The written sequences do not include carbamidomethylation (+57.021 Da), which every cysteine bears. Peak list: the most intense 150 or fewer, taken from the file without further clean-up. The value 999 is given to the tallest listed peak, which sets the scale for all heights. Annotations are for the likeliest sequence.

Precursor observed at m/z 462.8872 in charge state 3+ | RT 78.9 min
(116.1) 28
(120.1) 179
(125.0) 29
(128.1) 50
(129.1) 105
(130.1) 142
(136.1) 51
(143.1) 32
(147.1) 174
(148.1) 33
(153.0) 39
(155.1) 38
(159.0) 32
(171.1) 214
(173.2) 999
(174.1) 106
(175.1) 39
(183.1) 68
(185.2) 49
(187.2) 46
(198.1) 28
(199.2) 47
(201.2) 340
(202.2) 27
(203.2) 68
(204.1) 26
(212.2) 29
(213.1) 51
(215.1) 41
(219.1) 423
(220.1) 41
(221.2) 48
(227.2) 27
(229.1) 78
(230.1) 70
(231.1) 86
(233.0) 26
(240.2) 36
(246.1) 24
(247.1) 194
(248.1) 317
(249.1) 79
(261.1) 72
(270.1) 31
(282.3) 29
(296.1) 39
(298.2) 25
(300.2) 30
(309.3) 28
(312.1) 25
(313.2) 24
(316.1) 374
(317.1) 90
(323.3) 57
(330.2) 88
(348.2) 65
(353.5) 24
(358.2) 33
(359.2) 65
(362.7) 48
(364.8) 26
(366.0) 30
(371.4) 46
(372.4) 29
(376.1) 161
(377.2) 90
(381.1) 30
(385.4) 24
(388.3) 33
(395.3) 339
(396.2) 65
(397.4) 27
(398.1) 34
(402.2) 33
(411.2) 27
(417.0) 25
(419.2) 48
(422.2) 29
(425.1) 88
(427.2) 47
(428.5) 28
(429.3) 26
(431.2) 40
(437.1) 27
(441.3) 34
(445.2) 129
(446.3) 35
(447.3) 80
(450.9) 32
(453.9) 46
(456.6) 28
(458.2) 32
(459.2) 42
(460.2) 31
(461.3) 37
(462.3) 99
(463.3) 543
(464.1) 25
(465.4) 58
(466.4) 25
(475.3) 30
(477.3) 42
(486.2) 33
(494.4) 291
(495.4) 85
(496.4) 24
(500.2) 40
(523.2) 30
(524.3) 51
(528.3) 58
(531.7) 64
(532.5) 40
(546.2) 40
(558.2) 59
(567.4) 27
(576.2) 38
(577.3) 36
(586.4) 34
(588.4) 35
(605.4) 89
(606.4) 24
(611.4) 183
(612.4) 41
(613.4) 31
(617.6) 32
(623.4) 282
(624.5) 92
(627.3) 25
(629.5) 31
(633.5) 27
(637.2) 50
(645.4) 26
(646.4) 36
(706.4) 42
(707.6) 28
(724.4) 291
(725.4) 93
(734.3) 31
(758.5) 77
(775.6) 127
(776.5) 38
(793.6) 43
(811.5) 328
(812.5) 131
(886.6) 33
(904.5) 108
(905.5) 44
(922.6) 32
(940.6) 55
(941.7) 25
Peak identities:
ion	m/z
immonium F	120.1
y1-H2O	129.1
y1-NH3	130.1
y1	147.1
a2	173.2
b2	201.2
y2-NH3	231.1
y2	248.1
b3	316.1
y3	395.3
y3 M+1	396.2
b4	447.3
y4	494.4
y4 M+1	495.4
y5-H2O	605.4
y5	623.4
y5 M+1	624.5
y6	724.4
y6 M+1	725.4
y7	811.5
y7 M+1	812.5
y8	940.6
y8 M+1	941.7
Best match: TVDMESTEVFTK
Certainty: near certain, 99%
Alternative assignments: -
Mods: none; Theoretical neutral mass: 1385.6384 Da; Precursor error: +1.0 ppm; Intensity explained: 42%; Backbone bonds with an ion: 10 of 11; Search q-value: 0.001; Protein's organism: Bos taurus; Observed mass: 1385.640 Da

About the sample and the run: Sample from Homo sapiens. The protease used was trypsin. The spectra come from Orbitrap Fusion, and fragmentation was by HCD. Fragment m/z values are accurate only to about 0.5.